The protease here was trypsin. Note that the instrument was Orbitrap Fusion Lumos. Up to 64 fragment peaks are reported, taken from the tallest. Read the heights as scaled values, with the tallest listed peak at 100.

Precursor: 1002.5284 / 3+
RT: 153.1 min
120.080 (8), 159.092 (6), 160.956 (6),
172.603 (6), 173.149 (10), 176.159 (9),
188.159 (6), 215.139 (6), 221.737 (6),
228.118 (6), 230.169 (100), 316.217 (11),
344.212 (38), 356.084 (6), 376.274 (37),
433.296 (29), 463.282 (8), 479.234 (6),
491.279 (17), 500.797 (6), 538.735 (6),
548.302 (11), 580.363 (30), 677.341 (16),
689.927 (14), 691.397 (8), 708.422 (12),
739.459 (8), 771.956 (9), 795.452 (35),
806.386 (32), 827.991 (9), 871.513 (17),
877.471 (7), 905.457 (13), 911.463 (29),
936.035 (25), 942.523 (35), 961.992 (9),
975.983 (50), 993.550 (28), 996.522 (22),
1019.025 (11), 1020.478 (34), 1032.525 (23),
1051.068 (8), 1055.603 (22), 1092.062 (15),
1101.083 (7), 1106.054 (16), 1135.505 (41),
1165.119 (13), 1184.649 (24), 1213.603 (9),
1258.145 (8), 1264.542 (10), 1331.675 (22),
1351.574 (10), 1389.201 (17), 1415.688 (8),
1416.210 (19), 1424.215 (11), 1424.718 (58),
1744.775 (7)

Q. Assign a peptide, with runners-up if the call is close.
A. [+229.1629]-NFGEEVDDESLK[+229.1629]ELFSQFGK[+229.1629] - high

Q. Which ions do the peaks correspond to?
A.
  120.080 Imm-F
  230.169 tag ion
  316.217 a1
  344.212 b1
  376.274 y1
  433.296 y2
  463.282 a2
  491.279 b2
  548.302 b3
  580.363 y3
  677.341 b4
  691.397 y4-NH3
  708.422 y4
  795.452 y5
  806.386 b5
  827.991 y10^2
  871.513 y11^2
  905.457 b6
  911.463 b12^2
  936.035 y12^2
  942.523 y6
  975.983 b13^2
  993.550 y13^2
  996.522 prec-H2O^3
  1020.478 b7
  1032.525 b14^2
  1051.068 y14^2
  1055.603 y7
  1106.054 b15^2
  1135.505 b8
  1165.119 y16^2
  1184.649 y8
  1213.603 b17^2
  1258.145 y18^2
  1264.542 b9
  1331.675 y19^2
  1351.574 b10

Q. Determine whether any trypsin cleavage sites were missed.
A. 1 missed: after K12.